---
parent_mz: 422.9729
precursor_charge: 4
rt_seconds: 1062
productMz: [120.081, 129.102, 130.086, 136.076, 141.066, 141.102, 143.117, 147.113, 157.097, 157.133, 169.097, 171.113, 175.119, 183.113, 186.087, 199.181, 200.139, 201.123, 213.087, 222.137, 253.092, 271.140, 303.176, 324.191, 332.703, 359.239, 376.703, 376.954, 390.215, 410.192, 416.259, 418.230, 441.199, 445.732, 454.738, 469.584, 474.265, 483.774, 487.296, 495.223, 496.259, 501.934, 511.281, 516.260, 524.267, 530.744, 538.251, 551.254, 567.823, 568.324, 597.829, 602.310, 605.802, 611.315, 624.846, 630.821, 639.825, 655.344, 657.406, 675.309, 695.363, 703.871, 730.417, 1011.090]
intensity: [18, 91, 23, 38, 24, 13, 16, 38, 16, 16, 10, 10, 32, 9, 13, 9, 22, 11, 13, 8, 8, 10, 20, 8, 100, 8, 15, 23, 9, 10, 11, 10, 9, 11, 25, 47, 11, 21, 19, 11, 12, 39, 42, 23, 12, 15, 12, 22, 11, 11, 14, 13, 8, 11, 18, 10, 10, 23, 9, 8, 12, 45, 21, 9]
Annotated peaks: y1-18 = 129.102, y1-17 = 130.086, y1 = 147.113, b3 = 186.087, y13^4+ = 376.703, y13^4+ M+1 = 376.954, int(PDID) = 441.199, y12^3+ = 469.584, y8^2+ = 483.774, b6 = 495.223, y13^3+ = 501.934, int(PPDID) = 538.251, y10^2+ = 597.829, y11^2+ = 655.344, int(PPDIDH) = 675.309, y12-17^2+ = 695.363, y12^2+ = 703.871, y6 = 730.417
Likeliest peptide: GGAPPDIDHVGRELQK, 90%
Calculated mass: 1687.8642 Da; Precursor error: -1.0 ppm; Explained intensity: 38%; Cleavages seen: 7 of 15; From protein: Tat pathway signal protein (CCNA_00232, A0A0H3C433); Observed mass: 1687.862 Da; Order not fixed by the main ion series: G1-A3, I7-D8, H9-V10, G11-Q15

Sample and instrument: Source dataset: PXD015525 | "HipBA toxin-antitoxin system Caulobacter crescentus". Sample from Caulobacter vibrioides NA1000. Digestion enzyme: trypsin. The instrument in this experiment was Q Exactive; ions were fragmented by HCD.